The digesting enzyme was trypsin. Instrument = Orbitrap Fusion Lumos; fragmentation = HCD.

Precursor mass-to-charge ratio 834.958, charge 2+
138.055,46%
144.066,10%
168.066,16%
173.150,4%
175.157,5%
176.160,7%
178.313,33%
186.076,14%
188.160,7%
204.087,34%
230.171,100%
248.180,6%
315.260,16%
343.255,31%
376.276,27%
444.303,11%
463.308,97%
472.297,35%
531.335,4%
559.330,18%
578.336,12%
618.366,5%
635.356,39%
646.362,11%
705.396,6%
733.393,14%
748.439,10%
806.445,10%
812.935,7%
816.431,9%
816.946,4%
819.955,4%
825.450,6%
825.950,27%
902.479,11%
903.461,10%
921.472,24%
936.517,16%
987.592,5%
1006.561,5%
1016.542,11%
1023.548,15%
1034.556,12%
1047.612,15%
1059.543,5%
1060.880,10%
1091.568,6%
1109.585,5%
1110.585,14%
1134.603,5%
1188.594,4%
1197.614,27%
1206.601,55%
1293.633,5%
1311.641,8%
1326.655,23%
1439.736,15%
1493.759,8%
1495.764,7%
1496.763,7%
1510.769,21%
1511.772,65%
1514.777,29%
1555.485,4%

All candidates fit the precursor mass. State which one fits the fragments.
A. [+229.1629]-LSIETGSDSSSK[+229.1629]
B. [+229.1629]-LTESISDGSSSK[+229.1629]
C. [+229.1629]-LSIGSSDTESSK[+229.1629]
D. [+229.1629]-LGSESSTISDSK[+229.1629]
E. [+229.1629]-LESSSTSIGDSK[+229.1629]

Select E ([+229.1629]-LESSSTSIGDSK[+229.1629]). The b and y ion matches total 6 for A, 7 for B, 6 for C, 8 for D and 20 for E.

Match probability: 0.99
Peak annotations: 230.171 -> whole tag; 315.260 -> a1; 343.255 -> b1; 376.276 -> y1; 444.303 -> a2; 463.308 -> y2; 472.297 -> b2; 531.335 -> a3; 559.330 -> b3; 578.336 -> y3; 618.366 -> a4; 635.356 -> y4; 646.362 -> b4; 705.396 -> a5; 733.393 -> b5; 748.439 -> y5; 816.431 -> b6-H2O; 825.950 -> p-H2O^2+; 903.461 -> b7-H2O; 921.472 -> b7; 936.517 -> y7; 1006.561 -> a8; 1016.542 -> b8-H2O; 1023.548 -> y8; 1034.556 -> b8; 1091.568 -> b9; 1110.585 -> y9; 1188.594 -> b10-H2O; 1197.614 -> y10; 1206.601 -> b10; 1293.633 -> b11; 1326.655 -> y11